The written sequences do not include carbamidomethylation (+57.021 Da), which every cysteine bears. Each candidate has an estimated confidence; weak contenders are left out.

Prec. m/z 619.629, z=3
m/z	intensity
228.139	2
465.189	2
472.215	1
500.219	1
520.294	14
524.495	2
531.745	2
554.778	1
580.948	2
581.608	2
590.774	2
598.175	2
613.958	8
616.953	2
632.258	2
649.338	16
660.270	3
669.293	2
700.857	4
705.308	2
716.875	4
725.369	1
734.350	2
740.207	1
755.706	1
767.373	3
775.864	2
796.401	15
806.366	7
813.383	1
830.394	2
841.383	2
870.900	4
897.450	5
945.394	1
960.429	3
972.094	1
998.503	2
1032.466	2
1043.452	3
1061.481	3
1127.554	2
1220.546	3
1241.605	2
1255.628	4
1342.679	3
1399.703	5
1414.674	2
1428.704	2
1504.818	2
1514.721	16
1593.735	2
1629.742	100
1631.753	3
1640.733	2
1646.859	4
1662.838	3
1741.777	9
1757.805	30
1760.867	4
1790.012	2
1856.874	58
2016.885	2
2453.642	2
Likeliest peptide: VQDDGSKETTFEFTPR
Certainty: confident
Formula: C80H121N21O30 | Matched intensity: 76% | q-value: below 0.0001 | Precursor neutral mass: 1855.865 Da | Residues the ladder does not order: F13-R16
Ions assigned: 228.139 (b2); 472.215 (b9-NH3(2+)); 520.294 (y4); 613.958 (parent-NH3(3+)); 649.338 (y5); 669.293 (b12(2+)); 796.401 (y6); 806.366 (y14-H2O(2+)); 841.383 (b8-H2O); 870.900 (y15-NH3(2+)); 897.450 (y7); 960.429 (b9); 998.503 (y8); 1043.452 (b10-H2O); 1061.481 (b10); 1127.554 (y9); 1255.628 (y10); 1342.679 (y11); 1399.703 (y12); 1514.721 (y13); 1629.742 (y14); 1757.805 (y15); 1856.874 (parent)

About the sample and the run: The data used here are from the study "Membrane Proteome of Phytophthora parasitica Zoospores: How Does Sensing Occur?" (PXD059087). Taxonomy: Phytophthora nicotianae. Enzyme used for proteolysis: trypsin. Acquisition instrument: timsTOF Pro.